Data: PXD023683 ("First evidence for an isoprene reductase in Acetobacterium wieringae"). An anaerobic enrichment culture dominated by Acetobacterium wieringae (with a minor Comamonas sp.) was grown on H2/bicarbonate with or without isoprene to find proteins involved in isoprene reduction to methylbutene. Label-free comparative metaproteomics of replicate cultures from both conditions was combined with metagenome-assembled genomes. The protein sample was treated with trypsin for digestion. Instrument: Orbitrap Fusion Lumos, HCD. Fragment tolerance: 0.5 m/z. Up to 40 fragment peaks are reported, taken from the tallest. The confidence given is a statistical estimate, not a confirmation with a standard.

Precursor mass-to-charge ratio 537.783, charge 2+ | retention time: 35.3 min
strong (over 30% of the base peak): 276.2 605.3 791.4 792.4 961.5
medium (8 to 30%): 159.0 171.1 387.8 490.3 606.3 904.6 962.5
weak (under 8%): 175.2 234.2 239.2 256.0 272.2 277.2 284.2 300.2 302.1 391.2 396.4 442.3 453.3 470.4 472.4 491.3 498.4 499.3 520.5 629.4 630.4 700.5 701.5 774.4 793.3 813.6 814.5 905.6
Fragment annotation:
791.4,y(6)
961.5,y(8)
605.3,y(5)
792.4,y(6) 13C
276.2,y(2)
962.5,y(8) 13C
490.3,y(4)
606.3,y(5) 13C
904.6,y(7)
159.0,W immonium
171.1,b(2)
391.2,y(3)
905.6,y(7) 13C
284.2,b(3)
396.4,y(6)++
470.4,b(4)
491.3,y(4) 13C
442.3,a(4)
774.4,y(6)-NH3
175.2,y(1)
Assignment: IGIWDVDTR (confidence 99%)
Calculated mass: 1073.5506 Da
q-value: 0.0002
Precursor neutral mass: 1073.551 Da
Order not shown by the fragments: none